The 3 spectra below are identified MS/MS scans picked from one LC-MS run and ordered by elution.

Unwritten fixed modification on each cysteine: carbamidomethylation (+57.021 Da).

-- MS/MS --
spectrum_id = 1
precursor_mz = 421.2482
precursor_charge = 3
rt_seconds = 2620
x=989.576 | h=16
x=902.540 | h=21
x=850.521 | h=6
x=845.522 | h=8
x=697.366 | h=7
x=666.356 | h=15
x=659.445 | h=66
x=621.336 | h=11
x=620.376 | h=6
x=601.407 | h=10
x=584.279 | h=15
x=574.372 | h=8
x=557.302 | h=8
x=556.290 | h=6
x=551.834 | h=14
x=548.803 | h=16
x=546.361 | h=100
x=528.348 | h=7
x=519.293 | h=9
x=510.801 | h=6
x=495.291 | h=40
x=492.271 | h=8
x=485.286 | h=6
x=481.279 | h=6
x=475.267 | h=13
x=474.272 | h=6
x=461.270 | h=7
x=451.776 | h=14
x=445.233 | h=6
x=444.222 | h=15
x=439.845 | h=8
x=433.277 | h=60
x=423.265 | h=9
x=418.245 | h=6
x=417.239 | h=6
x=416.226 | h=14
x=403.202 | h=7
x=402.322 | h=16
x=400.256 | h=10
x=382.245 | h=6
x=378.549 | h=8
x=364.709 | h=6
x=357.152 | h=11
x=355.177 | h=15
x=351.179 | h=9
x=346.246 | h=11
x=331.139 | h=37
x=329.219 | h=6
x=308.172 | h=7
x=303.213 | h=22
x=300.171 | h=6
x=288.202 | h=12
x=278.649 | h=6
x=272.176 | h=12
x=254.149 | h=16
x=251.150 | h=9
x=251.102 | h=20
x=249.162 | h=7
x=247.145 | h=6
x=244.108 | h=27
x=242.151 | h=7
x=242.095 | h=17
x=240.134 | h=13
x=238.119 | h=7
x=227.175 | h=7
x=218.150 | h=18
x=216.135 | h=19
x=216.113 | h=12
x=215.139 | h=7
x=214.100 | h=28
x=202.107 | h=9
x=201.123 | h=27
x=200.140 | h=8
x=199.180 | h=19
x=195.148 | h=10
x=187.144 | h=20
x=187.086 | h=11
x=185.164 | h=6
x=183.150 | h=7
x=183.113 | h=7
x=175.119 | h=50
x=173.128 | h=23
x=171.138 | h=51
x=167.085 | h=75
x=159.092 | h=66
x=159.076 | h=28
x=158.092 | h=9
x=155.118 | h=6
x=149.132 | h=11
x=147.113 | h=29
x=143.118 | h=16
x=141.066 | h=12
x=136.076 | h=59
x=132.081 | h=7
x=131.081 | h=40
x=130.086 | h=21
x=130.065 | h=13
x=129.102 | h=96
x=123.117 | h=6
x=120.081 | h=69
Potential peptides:
* GTLSGWILSKAK as its M+1 isotope - 0.99
Annotated peaks: y1-H2O (129.102), y1-NH3 (130.086), a2 (131.081), b2-H2O (141.066), y1 (147.113), b2 (159.076), imm W (159.092), y2-H2O (200.140), y2-NH3 (201.123), y2 (218.150), b3-H2O (254.149), y3-NH3 (329.219), SGW internal (331.139), y3 (346.246), LSKA internal (400.256), y7^2 (423.265), y4 (433.277), LSGW internal (444.222), y8^2 (451.776), y9^2 (495.291), y5-H2O (528.348), y5 (546.361), y10^2 (551.834), b6-H2O (584.279), y6 (659.445), b7-H2O (697.366), y7 (845.522), y8 (902.540), y9 (989.576)

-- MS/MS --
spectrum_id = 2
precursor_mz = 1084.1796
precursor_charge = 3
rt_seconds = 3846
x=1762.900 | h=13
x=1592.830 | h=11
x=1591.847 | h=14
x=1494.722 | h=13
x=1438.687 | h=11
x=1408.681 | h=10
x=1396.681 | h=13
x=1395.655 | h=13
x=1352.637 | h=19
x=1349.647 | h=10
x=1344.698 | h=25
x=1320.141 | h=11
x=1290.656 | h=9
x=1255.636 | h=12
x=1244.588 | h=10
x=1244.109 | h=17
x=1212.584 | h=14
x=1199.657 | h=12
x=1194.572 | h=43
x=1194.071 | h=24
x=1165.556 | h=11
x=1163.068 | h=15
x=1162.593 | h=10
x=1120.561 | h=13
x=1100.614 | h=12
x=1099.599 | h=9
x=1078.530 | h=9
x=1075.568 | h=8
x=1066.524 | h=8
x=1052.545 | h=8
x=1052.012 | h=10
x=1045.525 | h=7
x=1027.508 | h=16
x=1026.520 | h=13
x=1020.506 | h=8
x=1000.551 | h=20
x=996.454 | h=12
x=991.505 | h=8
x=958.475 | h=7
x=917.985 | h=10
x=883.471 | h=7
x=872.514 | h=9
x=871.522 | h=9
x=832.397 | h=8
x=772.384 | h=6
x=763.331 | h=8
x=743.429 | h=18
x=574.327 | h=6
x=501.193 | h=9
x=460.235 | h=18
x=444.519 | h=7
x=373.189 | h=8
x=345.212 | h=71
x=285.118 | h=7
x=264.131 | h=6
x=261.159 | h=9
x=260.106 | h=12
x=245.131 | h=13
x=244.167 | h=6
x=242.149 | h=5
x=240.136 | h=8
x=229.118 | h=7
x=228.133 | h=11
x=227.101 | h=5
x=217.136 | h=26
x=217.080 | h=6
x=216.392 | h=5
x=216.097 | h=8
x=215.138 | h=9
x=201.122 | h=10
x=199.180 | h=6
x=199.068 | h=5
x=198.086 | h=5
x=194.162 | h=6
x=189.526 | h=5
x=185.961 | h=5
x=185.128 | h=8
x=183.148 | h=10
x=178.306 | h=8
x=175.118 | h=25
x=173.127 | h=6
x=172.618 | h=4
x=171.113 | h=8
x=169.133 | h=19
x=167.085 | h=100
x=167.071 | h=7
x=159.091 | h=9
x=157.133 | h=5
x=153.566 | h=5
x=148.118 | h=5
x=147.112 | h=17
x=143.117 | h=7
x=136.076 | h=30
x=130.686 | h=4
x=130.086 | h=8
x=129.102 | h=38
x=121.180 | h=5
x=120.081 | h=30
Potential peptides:
* IMQSSSEVGYDAM(+15.99)AGDFVNMVEKGIIDPTK as its M+2 isotope - 0.90
Annotated peaks: imm F (120.081), y1-H2O (129.102), y1-NH3 (130.086), imm Y (136.076), y1 (147.112), a2 (217.136), b2 (245.131), y3 (345.212), b3 (373.189), y4 (460.235), y7 (743.429), b7 (763.331), y8 (871.522), y9 (1000.551), y19^2 (1026.520), y21^2 (1165.556), y22^2 (1194.071), y22^2 13C (1194.572), y12 (1344.698), y27^2 (1438.687), y16 (1762.900)

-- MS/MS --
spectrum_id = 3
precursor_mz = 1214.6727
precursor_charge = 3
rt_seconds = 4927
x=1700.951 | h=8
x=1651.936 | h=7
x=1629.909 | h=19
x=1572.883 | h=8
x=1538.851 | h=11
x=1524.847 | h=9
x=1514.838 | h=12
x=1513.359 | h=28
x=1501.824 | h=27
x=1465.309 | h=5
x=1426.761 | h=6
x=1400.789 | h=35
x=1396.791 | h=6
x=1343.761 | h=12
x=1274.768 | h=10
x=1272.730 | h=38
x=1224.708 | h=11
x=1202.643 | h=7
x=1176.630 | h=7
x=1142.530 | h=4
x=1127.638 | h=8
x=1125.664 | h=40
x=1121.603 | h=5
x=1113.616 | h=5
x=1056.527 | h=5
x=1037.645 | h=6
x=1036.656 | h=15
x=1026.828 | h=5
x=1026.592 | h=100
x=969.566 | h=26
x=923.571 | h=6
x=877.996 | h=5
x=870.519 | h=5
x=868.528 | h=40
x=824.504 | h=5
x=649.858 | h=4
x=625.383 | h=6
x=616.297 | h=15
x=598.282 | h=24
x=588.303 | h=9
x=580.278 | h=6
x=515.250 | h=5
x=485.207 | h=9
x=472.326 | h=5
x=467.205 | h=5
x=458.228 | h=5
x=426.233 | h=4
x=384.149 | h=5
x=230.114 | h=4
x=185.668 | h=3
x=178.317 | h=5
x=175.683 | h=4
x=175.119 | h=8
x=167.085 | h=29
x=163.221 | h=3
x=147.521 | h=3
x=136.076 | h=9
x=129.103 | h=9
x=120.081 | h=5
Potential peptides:
* LTGADGTPPGFLLKAVIGMTAGATGAFVGTPAEVALIR as its M+1 isotope - 0.90
Annotated peaks: imm F (120.081), y1 (175.119), TGA internal (230.114), b5 (458.228), y4 (472.326), b6 (515.250), a7 (588.303), b7-H2O (598.282), b7 (616.297), y8 (868.528), y9 (969.566), y10 (1026.592), y11 (1125.664), b26-NH3^2 (1176.630), y12 (1272.730), y13 (1343.761), y14 (1400.789), b31-H2O^2 (1426.761), y15 (1501.824), y31^2 (1513.359), b16 (1538.851), y16 (1572.883), y17 (1629.909), b17 (1651.936), y18 (1700.951)

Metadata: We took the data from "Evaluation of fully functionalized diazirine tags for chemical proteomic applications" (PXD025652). Material from Homo sapiens was analysed. Enzyme used for proteolysis: trypsin. Run on Orbitrap Fusion Lumos, fragmented with HCD.